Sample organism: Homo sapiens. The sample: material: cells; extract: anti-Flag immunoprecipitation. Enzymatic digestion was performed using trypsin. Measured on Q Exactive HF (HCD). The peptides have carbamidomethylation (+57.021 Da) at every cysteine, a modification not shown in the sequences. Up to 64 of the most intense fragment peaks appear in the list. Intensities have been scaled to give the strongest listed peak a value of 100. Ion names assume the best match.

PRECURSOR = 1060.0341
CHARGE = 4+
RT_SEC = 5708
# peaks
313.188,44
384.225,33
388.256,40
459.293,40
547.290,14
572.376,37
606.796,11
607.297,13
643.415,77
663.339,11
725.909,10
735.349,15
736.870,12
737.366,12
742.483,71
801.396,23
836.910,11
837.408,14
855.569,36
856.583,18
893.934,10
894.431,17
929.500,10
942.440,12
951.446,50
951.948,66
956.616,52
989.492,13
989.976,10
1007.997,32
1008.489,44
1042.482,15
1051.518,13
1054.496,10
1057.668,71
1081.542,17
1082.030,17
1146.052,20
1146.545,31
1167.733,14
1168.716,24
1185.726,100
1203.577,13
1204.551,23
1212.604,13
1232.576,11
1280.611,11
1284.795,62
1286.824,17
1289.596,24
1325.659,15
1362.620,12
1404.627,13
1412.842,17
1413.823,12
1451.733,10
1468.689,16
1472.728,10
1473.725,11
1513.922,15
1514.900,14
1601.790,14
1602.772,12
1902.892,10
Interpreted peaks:
388.256	y4
459.293	y5
572.376	y6
643.415	y7
742.483	y8
855.569	y9
956.616	y10
1057.668	y11
1185.726	y12
1284.795	y13
1412.842	y14
1513.922	y15
313.188	b3
384.225	b4
547.290	b5
735.349	b7
1212.604	b11
606.796	b11^2+
1325.659	b12
663.339	b12^2+
1472.728	b13
736.870	b13^2+
1601.790	b14
801.396	b14^2+
836.910	b15^2+
893.934	b16^2+
951.446	b17^2+
1007.997	b18^2+
1081.542	b19^2+
1146.052	b20^2+
1203.577	b21^2+
1362.620	b24^2+
942.440	b25^3+
1168.716	y12-NH3
1404.627	b25-NH3^2+
607.297	b11^2+ 13C
737.366	b13^2+ 13C
837.408	b15^2+ 13C
894.431	b16^2+ 13C
951.948	b17^2+ 13C
1146.545	b20^2+ 13C
1473.725	b13 13C
Peptide call: AIQAYGMKPHDIFEANDLFEN(+0.98)GNM(+15.99)TQVQTTLVALAGLAK
Estimated probability: 0.60
Next best: AIQAYGMKPHDIFEAN(+0.98)DLFENGNM(+15.99)TQVQTTLVALAGLAK (0.20); AIQAYGMKPHDIFEANDLFENGNM(+15.99)TQVQTTLVALAGLAK at M+1 (0.10); AIQAYGMKPHDIFEANDLFENGN(+0.98)M(+15.99)TQVQTTLVALAGLAK (0.05)
Protein's organism: Homo sapiens